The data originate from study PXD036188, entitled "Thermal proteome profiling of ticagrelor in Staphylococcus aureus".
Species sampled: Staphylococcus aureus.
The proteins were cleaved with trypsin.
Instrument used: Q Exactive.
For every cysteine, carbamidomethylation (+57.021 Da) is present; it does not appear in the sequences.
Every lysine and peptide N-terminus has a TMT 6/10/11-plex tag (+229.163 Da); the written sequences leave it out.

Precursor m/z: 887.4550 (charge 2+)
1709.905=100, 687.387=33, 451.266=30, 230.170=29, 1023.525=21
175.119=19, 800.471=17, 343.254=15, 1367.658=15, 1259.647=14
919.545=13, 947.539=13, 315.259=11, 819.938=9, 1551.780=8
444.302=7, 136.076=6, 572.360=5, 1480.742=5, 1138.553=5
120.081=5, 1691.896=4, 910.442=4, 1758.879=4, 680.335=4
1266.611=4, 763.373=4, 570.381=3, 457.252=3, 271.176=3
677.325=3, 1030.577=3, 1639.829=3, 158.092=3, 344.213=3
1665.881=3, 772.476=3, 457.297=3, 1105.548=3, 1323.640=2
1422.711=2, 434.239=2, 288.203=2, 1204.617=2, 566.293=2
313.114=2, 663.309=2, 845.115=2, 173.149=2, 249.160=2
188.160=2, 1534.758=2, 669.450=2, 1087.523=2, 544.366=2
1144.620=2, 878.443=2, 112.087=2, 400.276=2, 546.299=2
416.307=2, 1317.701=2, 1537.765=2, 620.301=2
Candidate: LTQDLFM(+15.99)NDYLR, 99%
Mods: oxidation on M7
Matched intensity: 64%
Bond coverage: 11 of 11
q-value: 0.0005
Protein: Glycerol-3-phosphate dehydrogenase [NAD(P)+] (gpsA, P64190)
Location: 164-175
Protein's organism: Staphylococcus aureus
Observed mass: 1772.895 Da
Identified fragments: 175.119 [y1] | 288.203 [y2] | 451.266 [y3] | 566.293 [y4] | 680.335 [y5] | 1087.523 [y8] | 343.254 [b1] | 444.302 [b2] | 572.360 [b3] | 687.387 [b4] | 800.471 [b5] | 947.539 [b6] | 1323.640 [b9] | 158.092 [y1-NH3] | 271.176 [y2-NH3] | 434.239 [y3-NH3] | 663.309 [y5-NH3] | 763.373 [y6-CH4SO] | 910.442 [y7-CH4SO] | 1023.525 [y8-CH4SO] | 1138.553 [y9-CH4SO] | 1266.611 [y10-CH4SO] | 1367.658 [y11-CH4SO] | 1030.577 [b7-CH4SO] | 1144.620 [b8-CH4SO] | 1259.647 [b9-CH4SO] | 1422.711 [b10-CH4SO] | 315.259 [a1] | 416.307 [a2] | 544.366 [a3] | 772.476 [a5] | 919.545 [a6] | 878.443 [parent-H2O++] | 112.087 [imm. R-NH3] | 120.081 [imm. F] | 136.076 [imm. Y] | 230.170 [whole tag]